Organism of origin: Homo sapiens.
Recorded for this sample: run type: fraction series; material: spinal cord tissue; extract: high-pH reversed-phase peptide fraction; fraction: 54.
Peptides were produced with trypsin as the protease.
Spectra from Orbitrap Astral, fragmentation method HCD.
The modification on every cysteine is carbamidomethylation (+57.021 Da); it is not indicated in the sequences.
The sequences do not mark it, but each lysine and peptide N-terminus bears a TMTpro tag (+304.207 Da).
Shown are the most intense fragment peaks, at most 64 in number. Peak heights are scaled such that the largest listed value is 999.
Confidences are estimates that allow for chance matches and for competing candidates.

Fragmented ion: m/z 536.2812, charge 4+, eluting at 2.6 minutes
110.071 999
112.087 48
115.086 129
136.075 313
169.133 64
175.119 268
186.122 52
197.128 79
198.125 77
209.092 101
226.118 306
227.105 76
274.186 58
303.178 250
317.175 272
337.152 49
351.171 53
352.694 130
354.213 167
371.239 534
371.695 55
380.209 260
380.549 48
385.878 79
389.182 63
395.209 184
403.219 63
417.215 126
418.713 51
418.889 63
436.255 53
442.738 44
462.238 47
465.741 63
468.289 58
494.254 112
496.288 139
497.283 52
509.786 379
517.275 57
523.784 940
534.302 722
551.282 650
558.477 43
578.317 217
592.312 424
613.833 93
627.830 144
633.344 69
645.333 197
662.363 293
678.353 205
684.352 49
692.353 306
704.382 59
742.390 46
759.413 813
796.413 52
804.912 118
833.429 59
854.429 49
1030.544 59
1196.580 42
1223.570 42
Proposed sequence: MDERPIHAEPQYPVR 99%
Formula: C88[13C]7H149N25[15N]2O27S | Mass error: -2.6 ppm | Share of listed intensity explained: 74% | Bonds covered: 12 of 14 | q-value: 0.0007 | Species: Homo sapiens | Measured neutral mass: 2141.096 Da
Ion assignments:
110.071 → imm. H
112.087 → imm. R-NH3
136.075 → imm. Y
169.133 → int. PV-CO
175.119 → y1
186.122 → y3^2
197.128 → int. PV
198.125 → int. PQ-CO
226.118 → int. PQ
274.186 → y2
354.213 → y3-NH3
371.239 → y3
371.695 → y6-NH3^2
380.209 → y6^2
389.182 → int. PQY
395.209 → b7^3
418.713 → b4^2
418.889 → b8^3
436.255 → b1
494.254 → b10^3
496.288 → int. ERPI
517.275 → y4-NH3
523.784 → b6^2
534.302 → y4
551.282 → b2
592.312 → b7^2
627.830 → b8^2
645.333 → y5-NH3
662.363 → y5
692.353 → b9^2
742.390 → y6-NH3
759.413 → y6
796.413 → y13^2
804.912 → b11^2